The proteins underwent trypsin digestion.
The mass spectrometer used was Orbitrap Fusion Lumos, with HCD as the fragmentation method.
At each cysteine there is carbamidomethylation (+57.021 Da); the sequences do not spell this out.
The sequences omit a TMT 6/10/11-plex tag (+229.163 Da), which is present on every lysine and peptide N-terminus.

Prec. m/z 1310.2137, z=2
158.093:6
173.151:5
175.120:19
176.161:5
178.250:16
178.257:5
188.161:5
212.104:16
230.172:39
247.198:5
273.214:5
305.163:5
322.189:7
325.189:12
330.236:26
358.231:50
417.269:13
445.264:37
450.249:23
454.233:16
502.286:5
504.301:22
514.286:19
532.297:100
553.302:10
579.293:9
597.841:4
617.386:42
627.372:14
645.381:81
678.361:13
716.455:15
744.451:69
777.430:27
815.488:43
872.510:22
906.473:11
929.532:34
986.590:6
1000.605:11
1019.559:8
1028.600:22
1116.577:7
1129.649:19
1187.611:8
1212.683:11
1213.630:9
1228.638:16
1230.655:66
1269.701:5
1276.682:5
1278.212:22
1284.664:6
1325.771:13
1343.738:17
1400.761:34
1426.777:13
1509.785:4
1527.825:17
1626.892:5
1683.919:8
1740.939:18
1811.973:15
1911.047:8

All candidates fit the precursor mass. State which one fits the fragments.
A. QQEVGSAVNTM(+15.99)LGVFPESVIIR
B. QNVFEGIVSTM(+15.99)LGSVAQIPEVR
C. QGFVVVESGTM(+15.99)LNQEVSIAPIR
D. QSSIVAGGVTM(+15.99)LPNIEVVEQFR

D: QSSIVAGGVTM(+15.99)LPNIEVVEQFR. A count of matched b and y ions gives 2 for A, 2 for B, 2 for C and 21 for D.

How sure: very strong, 99%
Peak labels: 175.120 (y1), 322.189 (y2), 450.249 (y3), 579.293 (y4), 678.361 (y5), 777.430 (y6), 906.473 (y7), 1019.559 (y8), 1230.655 (y10), 1343.738 (y11), 358.231 (b1), 445.264 (b2), 532.297 (b3), 645.381 (b4), 744.451 (b5), 815.488 (b6), 872.510 (b7), 929.532 (b8), 1028.600 (b9), 1129.649 (b10), 1276.682 (b11), 158.093 (y1-17), 305.163 (y2-17), 1116.577 (y9-17), 1213.630 (y10-17), 1426.777 (y12-64), 1527.825 (y13-64), 1626.892 (y14-64), 1683.919 (y15-64), 1740.939 (y16-64), 1811.973 (y17-64), 1911.047 (y18-64), 514.286 (b3-18), 627.372 (b4-18), 1212.683 (b11-64), 1325.771 (b12-64), 330.236 (a1), 417.269 (a2), 504.301 (a3), 617.386 (a4), 716.455 (a5), 1000.605 (a9), 1278.212 (prec-64(2+)), 212.104 (PN internal), 325.189 (LPN internal), 454.233 (PNIE internal), 553.302 (PNIEV internal), 230.172 (intact tag)